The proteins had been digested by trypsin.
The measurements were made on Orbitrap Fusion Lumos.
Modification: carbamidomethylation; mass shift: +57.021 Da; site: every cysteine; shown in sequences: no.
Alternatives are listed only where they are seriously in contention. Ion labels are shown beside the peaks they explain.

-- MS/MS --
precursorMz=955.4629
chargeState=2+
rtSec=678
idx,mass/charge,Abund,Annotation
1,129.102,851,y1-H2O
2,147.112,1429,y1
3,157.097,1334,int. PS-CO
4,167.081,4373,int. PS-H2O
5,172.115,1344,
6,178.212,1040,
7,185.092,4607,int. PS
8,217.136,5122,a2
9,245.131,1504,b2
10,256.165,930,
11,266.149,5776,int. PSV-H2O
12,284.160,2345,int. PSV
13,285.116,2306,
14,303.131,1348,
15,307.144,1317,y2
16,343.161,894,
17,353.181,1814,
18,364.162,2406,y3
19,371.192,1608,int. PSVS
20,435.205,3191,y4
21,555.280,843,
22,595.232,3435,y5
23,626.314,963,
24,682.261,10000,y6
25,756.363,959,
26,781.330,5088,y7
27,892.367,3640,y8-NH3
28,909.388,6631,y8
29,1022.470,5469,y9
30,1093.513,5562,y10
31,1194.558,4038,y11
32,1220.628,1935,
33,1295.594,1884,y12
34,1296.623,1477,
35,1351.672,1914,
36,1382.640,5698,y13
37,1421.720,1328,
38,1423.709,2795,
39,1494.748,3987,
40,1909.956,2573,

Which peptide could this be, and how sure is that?
MLPSVSTTAIQVSCAGCK
Certainty: 99%

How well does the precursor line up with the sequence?
The mass error is +0.3 ppm, as the calculated m/z is 955.4626.

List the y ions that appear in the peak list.
y1, y2, y3, y4, y5, y6, y7, y8, y9, y10, y11, y12 and y13.